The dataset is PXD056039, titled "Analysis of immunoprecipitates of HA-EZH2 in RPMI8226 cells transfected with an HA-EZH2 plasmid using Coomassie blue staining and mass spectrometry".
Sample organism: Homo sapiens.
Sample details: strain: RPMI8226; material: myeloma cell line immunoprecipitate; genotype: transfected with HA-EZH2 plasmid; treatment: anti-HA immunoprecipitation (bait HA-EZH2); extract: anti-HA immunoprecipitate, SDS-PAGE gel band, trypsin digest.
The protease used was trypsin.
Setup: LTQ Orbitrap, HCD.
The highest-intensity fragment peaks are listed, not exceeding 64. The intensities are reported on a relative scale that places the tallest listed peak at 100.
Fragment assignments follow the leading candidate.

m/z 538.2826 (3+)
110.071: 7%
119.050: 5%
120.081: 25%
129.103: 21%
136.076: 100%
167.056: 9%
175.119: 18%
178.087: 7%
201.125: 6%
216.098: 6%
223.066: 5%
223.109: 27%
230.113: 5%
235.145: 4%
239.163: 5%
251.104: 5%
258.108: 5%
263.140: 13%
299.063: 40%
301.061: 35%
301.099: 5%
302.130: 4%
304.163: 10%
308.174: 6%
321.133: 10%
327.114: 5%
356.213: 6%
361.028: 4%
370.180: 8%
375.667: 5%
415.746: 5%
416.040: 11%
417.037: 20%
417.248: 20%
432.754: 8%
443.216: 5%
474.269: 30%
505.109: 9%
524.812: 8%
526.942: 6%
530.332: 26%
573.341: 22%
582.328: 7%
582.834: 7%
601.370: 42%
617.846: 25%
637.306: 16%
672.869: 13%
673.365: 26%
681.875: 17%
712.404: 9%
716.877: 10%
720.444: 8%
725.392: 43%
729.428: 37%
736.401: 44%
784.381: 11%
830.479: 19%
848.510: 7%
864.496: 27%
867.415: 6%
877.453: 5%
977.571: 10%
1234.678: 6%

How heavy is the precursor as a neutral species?
The neutral mass is 1611.826 Da, from (m/z − 1.00728) × 3.

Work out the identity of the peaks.
175.119 y1 +R | 304.163 y2 +E | 417.248 y3 +I | 474.269 y4 +G | 573.341 y5 +V | 736.401 y6 +Y | 864.496 y7 +K | 432.754 y7^2 | 524.812 y9^2 +AL | 582.328 y10^2 +D | 1234.678 y11 +A | 617.846 y11^2 | 681.875 y12^2 +Q | 725.392 y13^2 +S | 251.104 b2 +YS | 877.453 b8 | 672.869 y12-H2O^2 | 673.365 y12-NH3^2 | 716.877 y13-NH3^2 | 223.109 a2 | 216.098 int SQ | 235.145 int YV-CO | 258.108 int ADA | 263.140 int YV | 136.076 immonium Y | 582.834 y10^2 isotope

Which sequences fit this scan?
YSQADALKYVGIER
Certainty: 99%

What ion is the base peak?
The peak at m/z 136.076 is immonium Y: the immonium ion of tyrosine.

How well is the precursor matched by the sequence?
By calculation the m/z is 538.2825, which means an error of +0.2 ppm.

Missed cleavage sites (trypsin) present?
1 missed: after K8.

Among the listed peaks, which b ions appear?
b2 and b8.